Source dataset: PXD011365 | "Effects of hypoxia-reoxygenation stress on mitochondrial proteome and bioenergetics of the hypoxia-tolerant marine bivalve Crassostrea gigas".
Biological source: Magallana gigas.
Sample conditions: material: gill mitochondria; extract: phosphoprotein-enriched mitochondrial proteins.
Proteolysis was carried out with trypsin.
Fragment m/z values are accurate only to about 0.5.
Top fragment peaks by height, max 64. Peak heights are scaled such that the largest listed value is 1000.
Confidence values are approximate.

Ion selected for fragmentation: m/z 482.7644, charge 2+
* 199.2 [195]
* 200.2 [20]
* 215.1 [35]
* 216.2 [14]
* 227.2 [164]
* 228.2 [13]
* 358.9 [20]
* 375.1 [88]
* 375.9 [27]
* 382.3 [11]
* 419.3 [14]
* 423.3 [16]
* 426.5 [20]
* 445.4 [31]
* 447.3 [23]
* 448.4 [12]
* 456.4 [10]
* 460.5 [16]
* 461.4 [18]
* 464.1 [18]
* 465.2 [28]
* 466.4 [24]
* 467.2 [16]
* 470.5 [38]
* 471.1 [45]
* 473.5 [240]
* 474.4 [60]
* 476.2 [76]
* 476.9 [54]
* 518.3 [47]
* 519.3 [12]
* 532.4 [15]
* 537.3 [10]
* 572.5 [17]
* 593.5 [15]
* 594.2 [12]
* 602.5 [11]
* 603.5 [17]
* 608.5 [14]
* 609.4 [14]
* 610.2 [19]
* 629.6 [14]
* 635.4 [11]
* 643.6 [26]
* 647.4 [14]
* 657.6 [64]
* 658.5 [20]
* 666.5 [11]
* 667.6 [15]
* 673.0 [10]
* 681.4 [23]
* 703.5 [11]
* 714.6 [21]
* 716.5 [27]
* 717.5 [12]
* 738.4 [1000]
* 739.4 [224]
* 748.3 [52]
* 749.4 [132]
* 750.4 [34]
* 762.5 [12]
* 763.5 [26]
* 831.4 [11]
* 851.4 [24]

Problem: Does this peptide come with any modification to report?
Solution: No, none to report.

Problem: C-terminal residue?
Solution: K (lysine).

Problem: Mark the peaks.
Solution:
  738.4 y6+
  473.5 precursor-H2O++
  739.4 y6+ iso1
  199.2 a2+
  227.2 b2+
  518.3 y4+
  851.4 y7+
  681.4 y5+
  447.3 b4+
  519.3 y4+ iso1

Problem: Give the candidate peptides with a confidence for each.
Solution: LIGYWNAK
Match confidence: 85%

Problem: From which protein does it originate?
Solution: Enoyl-[acyl-carrier-protein] reductase, mitochondrial (A0A8W8JBB1), residues 263 to 270 (not unique: other genes encoding it, 1).

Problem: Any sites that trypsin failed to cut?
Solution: No.